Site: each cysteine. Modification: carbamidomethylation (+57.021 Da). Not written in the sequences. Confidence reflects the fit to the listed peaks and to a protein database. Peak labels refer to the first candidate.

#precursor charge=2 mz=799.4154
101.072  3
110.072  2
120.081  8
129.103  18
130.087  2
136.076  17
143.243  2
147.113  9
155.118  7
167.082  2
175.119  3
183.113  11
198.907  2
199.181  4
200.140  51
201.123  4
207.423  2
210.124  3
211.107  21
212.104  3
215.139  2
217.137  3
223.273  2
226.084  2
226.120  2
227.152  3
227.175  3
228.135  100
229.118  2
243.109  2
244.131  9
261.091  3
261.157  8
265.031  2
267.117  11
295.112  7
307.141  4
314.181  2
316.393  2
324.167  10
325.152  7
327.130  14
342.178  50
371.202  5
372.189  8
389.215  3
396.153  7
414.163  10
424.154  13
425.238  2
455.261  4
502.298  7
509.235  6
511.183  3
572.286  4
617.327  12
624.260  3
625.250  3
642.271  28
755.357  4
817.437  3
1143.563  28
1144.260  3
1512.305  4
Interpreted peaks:
- immonium Q, 101.072
- y1-18, 129.103
- y1-17, 130.087
- y1, 147.113
- internal SI-18, 183.113
- a2, 200.140
- internal SI, 201.123
- b2-18, 210.124
- b2-17, 211.107
- internal PN, 212.104
- b2, 228.135
- internal ID, 229.118
- internal QN, 243.109
- y2-17, 244.131
- y2, 261.157
- a3, 314.181
- b3-18, 324.167
- b3-17, 325.152
- internal PND, 327.130
- b3, 342.178
- y3-18, 371.202
- y3-17, 372.189
- y3, 389.215
- internal PNDS, 414.163
- b4, 455.261
- y4, 502.298
- y10^2+, 572.286
- y5, 617.327
- internal PNDSID, 642.271
- y7, 817.437
- y10, 1143.563
Proposed peptide: NLNIPNDSIDIQNK
How sure: 99%
Chemical formula: C67H112N20O25 | Calculated monoisotopic mass: 1596.8107 Da | Precursor error: +3.4 ppm | Bond coverage: 9 of 13 | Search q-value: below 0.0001 | Source protein: NAD-dependent epimerase/dehydratase domain-containing protein (TPHV1_10084, A0A0B7GUQ1) | Position in protein: 43-56 | Measured neutral mass: 1596.816 Da | Residues the ladder does not order: N1-L2, P5-D7, S8-I9

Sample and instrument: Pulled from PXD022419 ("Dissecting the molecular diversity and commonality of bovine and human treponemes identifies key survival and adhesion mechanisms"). Recorded for this sample: material: cell pellet. The sample was digested using trypsin. Analysis was carried out on Q Exactive.